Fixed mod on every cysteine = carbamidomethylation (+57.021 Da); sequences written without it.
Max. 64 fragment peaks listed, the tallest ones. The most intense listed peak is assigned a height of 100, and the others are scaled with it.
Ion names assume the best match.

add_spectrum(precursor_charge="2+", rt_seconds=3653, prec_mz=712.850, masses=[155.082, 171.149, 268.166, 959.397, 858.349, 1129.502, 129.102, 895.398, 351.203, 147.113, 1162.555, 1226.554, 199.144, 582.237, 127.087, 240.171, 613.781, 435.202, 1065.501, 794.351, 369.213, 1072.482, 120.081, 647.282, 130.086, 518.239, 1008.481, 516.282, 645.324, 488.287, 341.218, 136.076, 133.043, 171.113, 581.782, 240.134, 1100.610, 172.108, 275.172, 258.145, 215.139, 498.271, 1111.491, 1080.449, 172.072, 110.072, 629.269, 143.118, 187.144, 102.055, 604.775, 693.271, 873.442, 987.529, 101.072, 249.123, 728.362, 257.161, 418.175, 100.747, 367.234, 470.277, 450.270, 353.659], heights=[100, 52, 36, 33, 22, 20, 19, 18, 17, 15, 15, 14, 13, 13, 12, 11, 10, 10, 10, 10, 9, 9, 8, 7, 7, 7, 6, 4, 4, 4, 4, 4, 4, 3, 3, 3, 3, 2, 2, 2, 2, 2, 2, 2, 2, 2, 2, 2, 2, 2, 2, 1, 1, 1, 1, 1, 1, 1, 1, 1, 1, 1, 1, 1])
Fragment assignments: imm. Q = 101.072, imm. E = 102.055, imm. F = 120.081, internal-PG-CO = 127.087, y1-H2O = 129.102, y1-NH3 = 130.086, imm. C(cam) = 133.043, internal-GL-CO = 143.118, y1 = 147.113, internal-PG = 155.082, internal-GL = 171.113, a2 = 171.149, internal-LT-CO = 187.144, b2 = 199.144, internal-LT = 215.139, internal-TF = 249.123, y2-H2O = 257.161, y2-NH3 = 258.145, internal-PGL = 268.166, y2 = 275.172, internal-VPGL = 367.234, internal-PGLT = 369.213, y3-NH3 = 418.175, y3 = 435.202, internal-PGLTF = 516.282, y4-CH4SO = 518.239, y10-CH4SO++ = 581.782, y4 = 582.237, y10-H2O++ = 604.775, y10++ = 613.781, internal-PGLTFE = 645.324, y5-CH4SO = 647.282, y5-H2O = 693.271, y6-CH4SO = 794.351, y6 = 858.349, y7-CH4SO = 895.398, y7 = 959.397, y8-CH4SO = 1008.481, y9-CH4SO = 1065.501, y8 = 1072.482, y9-H2O = 1111.491, y9 = 1129.502, y10-CH4SO = 1162.555, y10 = 1226.554
Possible identities:
1) VVPGLTFEM[Oxidation]CQK (prob. 0.99)
Calculated mass: 1423.6840 Da
Cleavages seen: 9 of 11
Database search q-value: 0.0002

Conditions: Digestion protease: trypsin. Analysis was carried out on Q Exactive.